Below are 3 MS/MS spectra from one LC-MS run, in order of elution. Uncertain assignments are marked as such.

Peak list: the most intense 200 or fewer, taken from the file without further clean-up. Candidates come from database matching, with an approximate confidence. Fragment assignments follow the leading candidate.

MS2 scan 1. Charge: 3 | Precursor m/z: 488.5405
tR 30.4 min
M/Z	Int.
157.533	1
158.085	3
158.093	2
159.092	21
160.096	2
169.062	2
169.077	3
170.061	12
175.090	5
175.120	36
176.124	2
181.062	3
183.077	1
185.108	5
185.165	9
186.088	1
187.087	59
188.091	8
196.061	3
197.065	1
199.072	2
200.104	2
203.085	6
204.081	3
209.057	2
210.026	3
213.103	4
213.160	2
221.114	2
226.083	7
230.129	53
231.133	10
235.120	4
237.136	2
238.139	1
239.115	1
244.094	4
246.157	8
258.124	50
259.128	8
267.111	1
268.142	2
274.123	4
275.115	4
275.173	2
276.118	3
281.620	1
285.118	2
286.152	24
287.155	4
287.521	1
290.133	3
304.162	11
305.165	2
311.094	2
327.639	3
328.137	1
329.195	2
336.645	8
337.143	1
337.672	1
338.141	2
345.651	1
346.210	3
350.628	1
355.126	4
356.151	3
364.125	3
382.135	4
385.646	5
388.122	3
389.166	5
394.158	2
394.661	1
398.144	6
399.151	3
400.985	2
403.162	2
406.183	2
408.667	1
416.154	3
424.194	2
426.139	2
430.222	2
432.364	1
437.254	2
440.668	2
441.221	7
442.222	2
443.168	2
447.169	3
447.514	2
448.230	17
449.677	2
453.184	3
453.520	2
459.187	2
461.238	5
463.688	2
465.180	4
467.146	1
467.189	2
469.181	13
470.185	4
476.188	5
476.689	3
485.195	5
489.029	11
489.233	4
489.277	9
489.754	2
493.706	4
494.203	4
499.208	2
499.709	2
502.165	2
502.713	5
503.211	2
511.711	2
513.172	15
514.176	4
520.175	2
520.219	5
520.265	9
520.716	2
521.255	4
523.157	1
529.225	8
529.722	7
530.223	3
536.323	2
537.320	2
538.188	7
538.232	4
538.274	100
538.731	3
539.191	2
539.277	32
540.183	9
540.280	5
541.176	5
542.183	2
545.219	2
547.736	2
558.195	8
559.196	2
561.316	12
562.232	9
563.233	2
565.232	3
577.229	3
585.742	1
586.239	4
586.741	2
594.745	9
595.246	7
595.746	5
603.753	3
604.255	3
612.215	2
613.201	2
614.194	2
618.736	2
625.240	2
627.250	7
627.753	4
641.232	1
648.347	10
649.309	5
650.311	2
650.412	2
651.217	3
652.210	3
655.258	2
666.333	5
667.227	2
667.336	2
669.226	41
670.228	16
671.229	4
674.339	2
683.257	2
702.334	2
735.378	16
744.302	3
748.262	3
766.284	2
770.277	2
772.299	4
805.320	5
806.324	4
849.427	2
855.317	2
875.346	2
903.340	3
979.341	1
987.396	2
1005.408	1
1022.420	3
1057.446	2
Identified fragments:
* 538.274 = y4
* 230.129 = a2
* 258.124 = b2
* 175.120 = y1
* 539.277 = y4 13C
* 286.152 = y2-H2O
* 159.092 = imm W
* 304.162 = y2
* 231.133 = a2 13C
* 520.265 = y4-H2O
* 594.745 = y10-H2O++
* 259.128 = b2 13C
* 529.225 = y9-H2O++
* 595.246 = y10-H2O++ 13C
* 441.221 = y3
* 529.722 = y9-H2O++ 13C
* 203.085 = int(MA)
* 649.309 = y5-NH3
* 595.746 = y10-H2O++ 13C2
* 805.320 = y6
* 175.090 = int(MA-CO)
* 540.280 = y4 13C2
* 502.713 = y8++
* 389.166 = b3
* 666.333 = y5
* 493.706 = y8-H2O++
* 806.324 = y6 13C
* 521.255 = y4-NH3
* 235.120 = int(PH)
* 287.155 = y2-H2O 13C
* 538.232 = y9++
* 274.123 = int(MAA)
* 603.753 = y10++
* 530.223 = y9-H2O++ 13C2
* 604.255 = y10++ 13C
* 538.731 = y9++ 13C
* 503.211 = y8++ 13C
* 667.336 = y5 13C
* 394.158 = y6-H2O++
* 403.162 = y6++
* 176.124 = y1 13C
* 158.093 = y1-NH3
* 442.222 = y3 13C
* 650.311 = y5-NH3 13C
* 424.194 = y3-NH3
* 200.104 = int(AQ)
* 987.396 = y8-NH3
* 502.165 = int(D(+23.96)QPH)
* 221.114 = y3++
* 1057.446 = y9-H2O
* 160.096 = imm W 13C
* 305.165 = y2 13C
* 467.189 = y7++
* 239.115 = int(HE-CO)
* 267.111 = int(HE)
* 467.146 = int(AQD(+23.96)Q)
* 394.661 = y6-H2O++ 13C
What it could be:
* AWMAAQDQPHER with an aluminium ion in place of three protons (+23.958 Da) (unlocalised) (very likely)
Precursor neutral mass: 1462.600 Da

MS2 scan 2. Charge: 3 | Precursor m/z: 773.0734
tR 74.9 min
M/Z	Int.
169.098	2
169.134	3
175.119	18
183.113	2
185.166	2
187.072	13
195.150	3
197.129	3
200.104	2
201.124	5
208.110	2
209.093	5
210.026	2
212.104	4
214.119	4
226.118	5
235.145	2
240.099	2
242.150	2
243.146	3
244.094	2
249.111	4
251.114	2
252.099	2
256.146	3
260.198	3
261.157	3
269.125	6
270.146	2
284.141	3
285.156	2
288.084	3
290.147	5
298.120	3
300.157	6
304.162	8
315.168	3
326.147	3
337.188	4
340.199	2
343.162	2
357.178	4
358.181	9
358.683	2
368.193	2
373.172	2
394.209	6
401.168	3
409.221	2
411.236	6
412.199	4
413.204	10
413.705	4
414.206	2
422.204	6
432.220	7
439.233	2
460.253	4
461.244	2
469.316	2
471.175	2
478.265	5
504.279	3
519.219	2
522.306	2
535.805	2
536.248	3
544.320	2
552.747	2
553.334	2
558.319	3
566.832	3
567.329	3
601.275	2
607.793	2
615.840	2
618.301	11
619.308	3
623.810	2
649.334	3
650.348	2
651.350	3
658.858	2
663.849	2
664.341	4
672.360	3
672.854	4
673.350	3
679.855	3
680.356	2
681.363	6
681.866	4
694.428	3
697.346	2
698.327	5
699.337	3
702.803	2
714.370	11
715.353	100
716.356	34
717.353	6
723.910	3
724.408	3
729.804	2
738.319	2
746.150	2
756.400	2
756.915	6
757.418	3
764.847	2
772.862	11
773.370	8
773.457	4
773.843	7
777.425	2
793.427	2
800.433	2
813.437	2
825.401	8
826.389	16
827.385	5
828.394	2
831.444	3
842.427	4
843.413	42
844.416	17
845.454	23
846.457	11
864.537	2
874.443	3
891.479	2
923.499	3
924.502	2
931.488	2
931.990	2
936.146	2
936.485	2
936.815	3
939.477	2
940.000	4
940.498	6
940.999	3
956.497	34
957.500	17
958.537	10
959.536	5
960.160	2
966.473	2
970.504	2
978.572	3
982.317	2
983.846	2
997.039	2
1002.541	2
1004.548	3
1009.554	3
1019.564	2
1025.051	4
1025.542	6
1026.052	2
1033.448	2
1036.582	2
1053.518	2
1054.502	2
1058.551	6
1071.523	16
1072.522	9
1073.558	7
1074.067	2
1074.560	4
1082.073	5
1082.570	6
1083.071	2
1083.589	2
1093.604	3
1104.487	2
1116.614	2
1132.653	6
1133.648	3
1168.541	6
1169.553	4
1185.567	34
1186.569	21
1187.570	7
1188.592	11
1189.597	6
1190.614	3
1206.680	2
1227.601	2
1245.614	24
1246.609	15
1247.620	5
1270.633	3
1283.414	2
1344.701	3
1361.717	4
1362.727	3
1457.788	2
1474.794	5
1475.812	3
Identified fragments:
* 715.353 = y5
* 843.413 = y6
* 1185.567 = y9
* 956.497 = y7
* 716.356 = y5 13C
* 1186.569 = y9 13C
* 175.119 = y1
* 844.416 = y6 13C
* 957.500 = y7 13C
* 826.389 = y6-NH3
* 1071.523 = y8
* 618.301 = y4
* 413.204 = y6-H2O++
* 1072.522 = y8 13C
* 358.181 = y5++
* 304.162 = y2
* 825.401 = y6-H2O
* 1187.570 = y9 13C2
* 432.220 = y3
* 1073.558 = y18-NH3++
* 269.125 = b3
* 1132.653 = b11
* 681.363 = b13++
* 1168.541 = y9-NH3
* 1082.570 = y18++ 13C
* 411.236 = a5
* 940.498 = y15++ 13C
* 698.327 = y5-NH3
* 226.118 = int(QP)
* 1474.794 = b14
* 827.385 = y6-NH3 13C
* 1082.073 = y18++
* 1074.560 = y18-NH3++ 13C2
* 1361.717 = b13
* 940.000 = y15++
* 1025.051 = y17++
* 413.705 = y6-H2O++ 13C
* 357.178 = int(DIQ)
* 672.854 = b13-NH3++
* 681.866 = b13++ 13C
* 412.199 = int(QPW)
* 212.104 = int(PN)
* 1169.553 = y9-NH3 13C
* 536.248 = b6
* 1344.701 = b13-NH3
* 1133.648 = b11 13C
* 673.350 = b13-NH3++ 13C
* 326.147 = b4
* 699.337 = y5-NH3 13C
* 874.443 = b9-NH3
* 243.146 = int(NK)
* 672.360 = b13-H2O++
* 558.319 = b11-NH3++
* 619.308 = y4 13C
* 566.832 = b11++
* 649.334 = b7
* 1004.548 = b10
* 284.141 = int(PW)
* 1362.727 = b13 13C
* 567.329 = b11++ 13C
* 256.146 = int(PW-CO)
* 940.999 = y15++ 13C2
* 439.233 = b5
* 251.114 = b3-H2O
* 252.099 = b3-NH3
* 1074.067 = y18-NH3++ 13C
* 469.316 = int(LNKL)
* 1054.502 = y8-NH3
* 1083.071 = y18++ 13C2
* 242.150 = int(IQ)
* 358.683 = y5++ 13C
* 931.488 = y15-NH3++
* 343.162 = int(NDI)
* 793.427 = b15-NH3++
* 697.346 = y5-H2O
* 1457.788 = b14-NH3
* 931.990 = y15-NH3++ 13C
* 519.219 = b6-NH3
* 285.156 = int(NGL)
* 601.275 = y4-NH3
* 1053.518 = y8-H2O
* 414.206 = y6-H2O++ 13C2
* 828.394 = y6-NH3 13C2
* 939.477 = y7-NH3
* 891.479 = b9
What it could be:
* GPNGLD(-18.01)LNKLKNDIQPWQER (likely)
Precursor neutral mass: 2316.198 Da

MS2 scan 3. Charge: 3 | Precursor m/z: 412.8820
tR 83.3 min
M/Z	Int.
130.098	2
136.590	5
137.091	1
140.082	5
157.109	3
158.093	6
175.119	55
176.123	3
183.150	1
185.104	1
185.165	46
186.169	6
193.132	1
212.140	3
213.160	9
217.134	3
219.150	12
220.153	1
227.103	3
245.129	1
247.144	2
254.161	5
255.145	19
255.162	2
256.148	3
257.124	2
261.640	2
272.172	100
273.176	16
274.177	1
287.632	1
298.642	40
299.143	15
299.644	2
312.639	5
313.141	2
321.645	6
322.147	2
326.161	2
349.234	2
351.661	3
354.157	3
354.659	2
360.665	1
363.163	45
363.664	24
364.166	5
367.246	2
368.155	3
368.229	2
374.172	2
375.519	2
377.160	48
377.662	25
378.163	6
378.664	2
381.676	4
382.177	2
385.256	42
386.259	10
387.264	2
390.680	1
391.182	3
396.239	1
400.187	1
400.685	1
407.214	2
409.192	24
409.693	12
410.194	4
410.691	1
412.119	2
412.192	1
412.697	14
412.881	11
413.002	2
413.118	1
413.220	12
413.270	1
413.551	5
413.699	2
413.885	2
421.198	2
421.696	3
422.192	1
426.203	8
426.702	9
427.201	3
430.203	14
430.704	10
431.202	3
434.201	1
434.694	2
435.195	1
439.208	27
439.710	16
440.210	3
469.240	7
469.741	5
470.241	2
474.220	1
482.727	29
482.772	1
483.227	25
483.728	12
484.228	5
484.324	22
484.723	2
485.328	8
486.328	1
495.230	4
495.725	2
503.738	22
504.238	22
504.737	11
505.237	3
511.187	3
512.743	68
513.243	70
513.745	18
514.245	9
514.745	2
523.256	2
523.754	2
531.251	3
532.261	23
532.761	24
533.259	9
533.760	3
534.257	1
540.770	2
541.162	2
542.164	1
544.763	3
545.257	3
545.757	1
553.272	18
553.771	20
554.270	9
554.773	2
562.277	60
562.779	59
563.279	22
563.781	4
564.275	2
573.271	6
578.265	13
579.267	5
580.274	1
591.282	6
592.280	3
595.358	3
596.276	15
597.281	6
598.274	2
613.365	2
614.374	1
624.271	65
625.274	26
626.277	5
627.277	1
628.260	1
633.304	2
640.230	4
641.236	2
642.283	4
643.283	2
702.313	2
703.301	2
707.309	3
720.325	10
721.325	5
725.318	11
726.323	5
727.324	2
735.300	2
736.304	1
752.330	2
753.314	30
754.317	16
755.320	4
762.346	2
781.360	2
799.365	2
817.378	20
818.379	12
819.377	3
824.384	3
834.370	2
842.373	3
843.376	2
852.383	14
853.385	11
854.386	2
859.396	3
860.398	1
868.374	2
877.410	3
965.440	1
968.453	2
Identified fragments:
* 272.172 = y2
* 513.243 = y8++ 13C
* 512.743 = y8++
* 624.271 = b5
* 562.277 = y9++
* 562.779 = y9++ 13C
* 175.119 = y1
* 185.165 = a2
* 385.256 = y3
* 753.314 = b6
* 439.208 = y7++
* 625.274 = b5 13C
* 504.238 = y8-H2O++ 13C
* 503.738 = y8-H2O++
* 563.279 = y9++ 13C2
* 484.324 = y4
* 553.771 = y9-H2O++ 13C
* 255.145 = y2-NH3
* 553.272 = y9-H2O++
* 513.745 = y8++ 13C2
* 754.317 = b6 13C
* 439.710 = y7++ 13C
* 273.176 = y2 13C
* 596.276 = a5
* 852.383 = b7
* 430.203 = y7-H2O++
* 219.150 = int(VF-CO)
* 413.220 = prec+++ 13C
* 725.318 = a6
* 412.881 = prec+++
* 504.737 = y8-H2O++ 13C2
* 853.385 = b7 13C
* 386.259 = y3 13C
* 430.704 = y7-H2O++ 13C
* 554.270 = y9-H2O++ 13C2
* 514.245 = y8++ 13C3
* 213.160 = b2
* 485.328 = y4 13C
* 158.093 = y1-NH3
* 186.169 = a2 13C
* 597.281 = a5 13C
* 413.551 = prec+++ 13C2
* 726.323 = a6 13C
* 626.277 = b5 13C2
* 254.161 = y2-H2O
* 136.590 = y2++
* 755.320 = b6 13C2
* 563.781 = y9++ 13C3
* 381.676 = y6-H2O++
* 176.123 = y1 13C
* 157.109 = y1-H2O
* 595.358 = y5-H2O
* 440.210 = y7++ 13C2
* 431.202 = y7-H2O++ 13C2
* 511.187 = int(VFPE(+37.95))
* 859.396 = y7-H2O
* 877.410 = y7
* 824.384 = a7
* 256.148 = y2-NH3 13C
* 217.134 = int(FP-CO)
* 505.237 = y8-H2O++ 13C3
* 735.300 = b6-H2O
* 854.386 = b7 13C2
* 541.162 = int(FPE(+37.95)E)
* 613.365 = y5
* 382.177 = y6-H2O++ 13C
* 368.229 = y3-NH3
* 727.324 = a6 13C2
* 413.885 = prec+++ 13C3
* 247.144 = int(VF)
* 412.119 = int(FPE(+37.95))
* 762.346 = y6-H2O
* 367.246 = y3-H2O
* 387.264 = y3 13C2
* 554.773 = y9-H2O++ 13C3
* 703.301 = int(PE(+37.95)EVLP)
* 834.370 = b7-H2O
* 255.162 = y2-H2O 13C
* 736.304 = b6-H2O 13C
* 245.129 = int(FP)
* 542.164 = int(FPE(+37.95)E) 13C
* 860.398 = y7-H2O 13C
* 137.091 = y2++ 13C
* 193.132 = y3++
* 486.328 = y4 13C2
* 614.374 = y5 13C
* 220.153 = int(VF-CO) 13C
* 274.177 = y2 13C2
* 390.680 = y6++
* 627.277 = b5 13C3
What it could be:
* LVFPEEVLPR and a calcium ion in place of two protons (+37.947 Da), position not fixed by the fragments (very likely)
Precursor neutral mass: 1235.624 Da

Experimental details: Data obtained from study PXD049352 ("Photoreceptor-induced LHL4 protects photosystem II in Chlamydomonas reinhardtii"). Sample organism: Chlamydomonas reinhardtii. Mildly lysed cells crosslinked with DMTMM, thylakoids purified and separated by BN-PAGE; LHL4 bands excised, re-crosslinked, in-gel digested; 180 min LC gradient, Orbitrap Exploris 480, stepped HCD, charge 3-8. Proteins were subjected to digestion with trypsin. Instrument: Orbitrap Exploris 480.